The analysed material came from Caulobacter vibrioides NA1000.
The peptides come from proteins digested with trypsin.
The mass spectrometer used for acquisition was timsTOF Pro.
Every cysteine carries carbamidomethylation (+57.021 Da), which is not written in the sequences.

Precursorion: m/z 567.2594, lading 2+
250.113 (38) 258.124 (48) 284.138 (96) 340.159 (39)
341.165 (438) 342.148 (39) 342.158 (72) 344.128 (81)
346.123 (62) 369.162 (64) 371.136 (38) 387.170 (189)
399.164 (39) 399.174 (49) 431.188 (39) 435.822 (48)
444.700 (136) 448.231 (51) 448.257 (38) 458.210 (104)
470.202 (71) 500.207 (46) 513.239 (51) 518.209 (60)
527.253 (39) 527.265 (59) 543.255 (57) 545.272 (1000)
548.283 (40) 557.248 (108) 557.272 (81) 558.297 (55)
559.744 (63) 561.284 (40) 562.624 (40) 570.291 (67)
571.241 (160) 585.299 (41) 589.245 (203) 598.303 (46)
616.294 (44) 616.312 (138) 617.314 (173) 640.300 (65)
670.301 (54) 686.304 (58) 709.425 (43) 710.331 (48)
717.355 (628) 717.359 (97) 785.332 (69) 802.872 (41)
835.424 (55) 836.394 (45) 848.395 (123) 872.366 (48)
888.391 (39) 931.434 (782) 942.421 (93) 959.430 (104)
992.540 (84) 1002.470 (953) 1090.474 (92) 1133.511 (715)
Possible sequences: {"MAT[Dehydrated]MTAPWDK": "strong, 90%"}
Chemical formula: C50H76N12O14S2
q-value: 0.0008
Source protein: 6-phosphogluconolactonase (pgl, Q9A6N1)
Residues: 56-65
Species: Caulobacter vibrioides
Fragment annotation:
250.113 (38)(none) 258.124 (48)(a3+) 284.138 (96)(int PW) 340.159 (39)(none)
341.165 (438)(none) 342.148 (39)(none) 342.158 (72)(none) 344.128 (81)(none)
346.123 (62)(none) 369.162 (64)(none) 371.136 (38)(none) 387.170 (189)(int AT[Dehydrated]MT)
399.164 (39)(int PWD) 399.174 (49)(none) 431.188 (39)(y3-NH3+) 435.822 (48)(none)
444.700 (136)(none) 448.231 (51)(none) 448.257 (38)(none) 458.210 (104)(none)
470.202 (71)(int APWD) 500.207 (46)(none) 513.239 (51)(none) 518.209 (60)(b5+)
527.253 (39)(none) 527.265 (59)(y4-H2O+) 543.255 (57)(none) 545.272 (1000)(y4+)
548.283 (40)(none) 557.248 (108)(none) 557.272 (81)(none) 558.297 (55)(none)
559.744 (63)(none) 561.284 (40)(none) 562.624 (40)(none) 570.291 (67)(none)
571.241 (160)(b6-H2O+) 585.299 (41)(none) 589.245 (203)(b6+) 598.303 (46)(y5-H2O+)
616.294 (44)(none) 616.312 (138)(y5+) 617.314 (173)(none) 640.300 (65)(none)
670.301 (54)(none) 686.304 (58)(b7+) 709.425 (43)(none) 710.331 (48)(none)
717.355 (628)(y6+) 717.359 (97)(none) 785.332 (69)(none) 802.872 (41)(none)
835.424 (55)(none) 836.394 (45)(none) 848.395 (123)(y7+) 872.366 (48)(none)
888.391 (39)(none) 931.434 (782)(y8+) 942.421 (93)(none) 959.430 (104)(none)
992.540 (84)(none) 1002.470 (953)(y9+) 1090.474 (92)(none) 1133.511 (715)(prec+)